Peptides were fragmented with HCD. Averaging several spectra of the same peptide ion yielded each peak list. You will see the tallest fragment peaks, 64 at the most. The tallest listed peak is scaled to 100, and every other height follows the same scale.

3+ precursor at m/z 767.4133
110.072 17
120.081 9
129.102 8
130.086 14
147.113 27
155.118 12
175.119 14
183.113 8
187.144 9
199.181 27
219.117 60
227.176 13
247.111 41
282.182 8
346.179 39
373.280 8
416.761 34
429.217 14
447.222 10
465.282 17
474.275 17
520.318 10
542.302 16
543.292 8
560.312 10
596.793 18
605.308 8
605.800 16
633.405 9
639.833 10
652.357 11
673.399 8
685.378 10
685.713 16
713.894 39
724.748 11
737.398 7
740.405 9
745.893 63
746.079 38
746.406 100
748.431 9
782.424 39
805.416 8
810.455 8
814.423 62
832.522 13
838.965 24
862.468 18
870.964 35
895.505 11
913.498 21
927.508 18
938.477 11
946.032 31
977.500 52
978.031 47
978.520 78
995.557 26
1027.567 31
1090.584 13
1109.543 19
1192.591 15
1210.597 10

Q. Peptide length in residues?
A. The peptide has 20 residues.

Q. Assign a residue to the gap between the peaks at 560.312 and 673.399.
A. With a residue mass of 113.084, leucine or isoleucine (L/I) matches the gap of 113.087.

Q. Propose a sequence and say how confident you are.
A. M[Oxidation]VVTLIHPIAM[Oxidation]DDGLRFAIR
Probability correct: 99%

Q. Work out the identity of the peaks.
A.
110.072,imm(H)
120.081,imm(F)
175.119,y1
183.113,b2-CH4SO
199.181,int(LI-CO)
219.117,a2
227.176,int(LI)
247.111,b2
282.182,b3-CH4SO
346.179,b3
416.761,y7^2
429.217,b4-H2O
465.282,int(TLIH)
474.275,y8^2
542.302,b5-H2O
560.312,b5
596.793,y10-NH3^2
605.308,y10^2
652.357,y17^3
673.399,b6
685.378,y18^3
685.713,y18^3 M+1
713.894,y13-CH4SO^2
745.893,y13^2
746.079,parent-CH4SO^3
746.406,y13^2 M+1
782.424,y14-CH4SO^2
805.416,y14-H2O^2
810.455,b7
814.423,y14^2
832.522,y7
838.965,y15-CH4SO^2
870.964,y15^2
895.505,y16-CH4SO^2
927.508,y16^2
946.032,y17-CH4SO^2
978.031,y17^2
978.520,y17^2 M+1
995.557,y18-CH4SO^2
1027.567,y18^2